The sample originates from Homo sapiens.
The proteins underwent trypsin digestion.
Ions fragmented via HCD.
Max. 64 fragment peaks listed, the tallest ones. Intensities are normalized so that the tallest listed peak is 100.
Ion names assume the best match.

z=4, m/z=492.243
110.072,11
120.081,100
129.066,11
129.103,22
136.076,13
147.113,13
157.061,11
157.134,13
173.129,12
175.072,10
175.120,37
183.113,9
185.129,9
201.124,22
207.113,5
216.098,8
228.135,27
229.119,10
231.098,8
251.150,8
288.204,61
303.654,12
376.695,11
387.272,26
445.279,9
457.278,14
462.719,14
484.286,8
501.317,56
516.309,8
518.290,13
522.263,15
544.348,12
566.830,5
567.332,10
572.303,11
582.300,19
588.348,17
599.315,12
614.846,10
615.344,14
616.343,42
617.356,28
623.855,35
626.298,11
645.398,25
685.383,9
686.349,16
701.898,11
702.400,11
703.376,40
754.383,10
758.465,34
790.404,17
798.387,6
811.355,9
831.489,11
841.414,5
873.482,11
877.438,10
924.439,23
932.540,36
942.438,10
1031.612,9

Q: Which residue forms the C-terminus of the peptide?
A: That is arginine (R).

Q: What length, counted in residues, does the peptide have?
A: Its length is 18 residues.

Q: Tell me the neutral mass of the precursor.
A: Subtract 1.00728 from the m/z and multiply the result by 4: 1964.943 Da.

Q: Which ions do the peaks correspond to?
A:
| m/z | ion |
|---|---|
| 120.081 | imm(F) |
| 288.204 | y2 |
| 501.317 | y4 |
| 616.343 | y5 |
| 703.376 | y6 |
| 175.120 | y1 |
| 387.272 | y3 |
| 924.439 | b9-H2O |
| 790.404 | y7 |
| 686.349 | y6-NH3 |
| 462.719 | b9-H2O 2+ |
| 157.134 | a2 |
| 599.315 | y5-NH3 |
| 110.072 | imm(H) |
| 157.061 | int(SS-H2O) |
| 175.072 | int(SS) |
| 942.438 | b9 |
| 877.438 | y8 |
| 185.129 | b2 |
| 484.286 | y4-NH3 |
| 798.387 | b7 |

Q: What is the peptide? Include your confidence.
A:
- LAQHNSFSGFSSSDNVLR (0.99)

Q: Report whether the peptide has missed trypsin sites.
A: None were missed.